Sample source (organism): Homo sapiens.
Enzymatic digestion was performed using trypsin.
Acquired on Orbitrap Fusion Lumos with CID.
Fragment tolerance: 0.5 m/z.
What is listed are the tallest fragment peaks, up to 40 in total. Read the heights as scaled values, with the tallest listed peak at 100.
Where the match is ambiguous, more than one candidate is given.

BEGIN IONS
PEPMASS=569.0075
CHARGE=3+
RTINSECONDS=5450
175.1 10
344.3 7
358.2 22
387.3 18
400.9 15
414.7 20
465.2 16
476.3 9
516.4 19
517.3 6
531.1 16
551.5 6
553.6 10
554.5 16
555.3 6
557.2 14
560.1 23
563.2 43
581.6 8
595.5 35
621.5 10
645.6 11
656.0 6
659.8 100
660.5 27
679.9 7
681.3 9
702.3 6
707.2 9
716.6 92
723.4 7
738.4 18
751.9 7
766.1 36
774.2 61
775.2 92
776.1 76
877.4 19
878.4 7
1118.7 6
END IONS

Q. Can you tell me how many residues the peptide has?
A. Number of residues: 10.

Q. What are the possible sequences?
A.
#1 [+229.1629]-K[+229.1629]QITMEELVR | high

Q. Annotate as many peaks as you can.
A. 175.1 is y1 | 387.3 is y3 | 516.4 is y4 | 877.4 is y7 | 1118.7 is y9 | 560.1 is y9++ | 358.2 is b2++ | 414.7 is b3++ | 465.2 is b4++ | 531.1 is b5++ | 595.5 is b6++ | 659.8 is b7++ | 716.6 is b8++ | 766.1 is b9++ | 563.2 is precursor-H2O+++ | 517.3 is y4 M+1 | 878.4 is y7 M+1

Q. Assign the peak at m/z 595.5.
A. m/z 595.5 is due to b6++, that is, the first 6 residues (KQITME), charge 2+.

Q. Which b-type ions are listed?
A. b2, b3, b4, b5, b6, b7, b8 and b9.

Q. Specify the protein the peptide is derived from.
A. Plectin (PLEC, Q15149), residues 4027 to 4036.

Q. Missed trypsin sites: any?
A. Yes, 1: after K1.